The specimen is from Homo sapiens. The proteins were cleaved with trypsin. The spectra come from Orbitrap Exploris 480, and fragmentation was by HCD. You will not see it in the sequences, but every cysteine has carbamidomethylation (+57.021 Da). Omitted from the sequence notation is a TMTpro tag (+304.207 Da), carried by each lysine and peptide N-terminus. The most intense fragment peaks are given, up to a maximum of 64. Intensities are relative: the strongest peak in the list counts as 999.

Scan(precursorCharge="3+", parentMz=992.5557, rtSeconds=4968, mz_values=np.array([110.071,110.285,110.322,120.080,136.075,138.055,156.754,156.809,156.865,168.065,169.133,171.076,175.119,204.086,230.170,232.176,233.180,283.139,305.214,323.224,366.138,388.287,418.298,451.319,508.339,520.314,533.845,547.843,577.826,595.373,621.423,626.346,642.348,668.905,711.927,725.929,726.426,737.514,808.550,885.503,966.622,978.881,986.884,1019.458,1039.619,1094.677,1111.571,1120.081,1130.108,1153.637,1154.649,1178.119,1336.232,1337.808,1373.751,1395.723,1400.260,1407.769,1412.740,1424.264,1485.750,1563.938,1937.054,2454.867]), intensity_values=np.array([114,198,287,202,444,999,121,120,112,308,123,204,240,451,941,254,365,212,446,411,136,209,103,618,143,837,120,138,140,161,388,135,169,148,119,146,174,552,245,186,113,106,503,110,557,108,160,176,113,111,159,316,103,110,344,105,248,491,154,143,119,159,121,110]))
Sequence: KAGTQIENIEEDFRDGLK, probability 0.99
Intensity explained: 43% | Cleavages seen: 12 of 17 | From protein: Alpha-actinin-1 (ACTN1, P12814) | Protein positions: 47-64 | Measured neutral mass: 2974.645 Da | Order not fixed by the main ion series: G3-T4, I6-E7, F13-D15, G16-L17
Ion assignments: immonium F 120.080; tag ion 305.214; y1 451.319; y6(2+) 520.314; b5(2+) 547.843; y7(2+) 577.826; b6-18(2+) 595.373; y3 621.423; y8(2+) 642.348; b7(2+) 668.905; b8(2+) 725.929; b8(2+) M+1 726.426; b1 737.514; b2 808.550; b4 966.622; precursor-17(3+) 986.884; y6 1039.619; b5 1094.677; y17-17(2+) 1111.571; y17(2+) 1120.081; y7 1154.649; b15(2+) 1178.119; y9 1412.740; b9 1563.938; b12 1937.054